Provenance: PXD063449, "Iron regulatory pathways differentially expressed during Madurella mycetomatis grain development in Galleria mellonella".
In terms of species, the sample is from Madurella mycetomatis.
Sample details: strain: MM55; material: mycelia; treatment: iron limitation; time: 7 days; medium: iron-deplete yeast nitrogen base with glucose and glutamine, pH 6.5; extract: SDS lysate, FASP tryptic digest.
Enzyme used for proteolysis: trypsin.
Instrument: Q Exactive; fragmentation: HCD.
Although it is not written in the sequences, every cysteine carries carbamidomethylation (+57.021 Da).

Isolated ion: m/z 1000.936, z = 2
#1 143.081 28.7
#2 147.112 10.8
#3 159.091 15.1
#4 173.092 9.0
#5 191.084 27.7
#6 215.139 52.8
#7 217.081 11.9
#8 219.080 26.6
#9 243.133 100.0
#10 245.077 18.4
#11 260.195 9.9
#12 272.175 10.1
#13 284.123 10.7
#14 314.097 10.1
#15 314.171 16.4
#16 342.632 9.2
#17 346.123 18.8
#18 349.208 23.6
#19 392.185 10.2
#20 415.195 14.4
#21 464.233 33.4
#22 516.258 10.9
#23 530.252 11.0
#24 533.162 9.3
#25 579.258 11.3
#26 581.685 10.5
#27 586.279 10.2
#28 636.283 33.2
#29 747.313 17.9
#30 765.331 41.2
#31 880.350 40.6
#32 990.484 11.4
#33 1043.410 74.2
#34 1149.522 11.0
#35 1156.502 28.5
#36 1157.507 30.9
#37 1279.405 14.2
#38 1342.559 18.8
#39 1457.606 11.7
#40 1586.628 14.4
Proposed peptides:
1) LEATEDWLYDEGDDTTK, 99%
Chemical formula: C86H125N19O36; Calculated monoisotopic mass: 1999.8535 Da; Bond coverage: 14 of 16; From protein: Heat shock protein hsp88 (MMYC01_200975, A0A175WGF5); Residues: 684-700; Species: Madurella mycetomatis; Stretches of unproven order: L1-E2
Peak assignments:
#1 143.081 28.7 "unknown"
#2 147.112 10.8 "y1"
#3 159.091 15.1 "immonium W"
#4 173.092 9.0 "int(AT)"
#5 191.084 27.7 "unknown"
#6 215.139 52.8 "a2"
#7 217.081 11.9 "int(DT)"
#8 219.080 26.6 "unknown"
#9 243.133 100.0 "b2"
#10 245.077 18.4 "int(ED)"
#11 260.195 9.9 "unknown"
#12 272.175 10.1 "unknown"
#13 284.123 10.7 "unknown"
#14 314.097 10.1 "unknown"
#15 314.171 16.4 "b3"
#16 342.632 9.2 "unknown"
#17 346.123 18.8 "int(TED)"
#18 349.208 23.6 "y3"
#19 392.185 10.2 "unknown"
#20 415.195 14.4 "int(DWL)"
#21 464.233 33.4 "y4"
#22 516.258 10.9 "unknown"
#23 530.252 11.0 "unknown"
#24 533.162 9.3 "unknown"
#25 579.258 11.3 "y5"
#26 581.685 10.5 "unknown"
#27 586.279 10.2 "unknown"
#28 636.283 33.2 "y6"
#29 747.313 17.9 "y7-H2O"
#30 765.331 41.2 "y7"
#31 880.350 40.6 "y8"
#32 990.484 11.4 "unknown"
#33 1043.410 74.2 "y9"
#34 1149.522 11.0 "unknown"
#35 1156.502 28.5 "y10"
#36 1157.507 30.9 "y10 isotope"
#37 1279.405 14.2 "unknown"
#38 1342.559 18.8 "y11"
#39 1457.606 11.7 "y12"
#40 1586.628 14.4 "y13"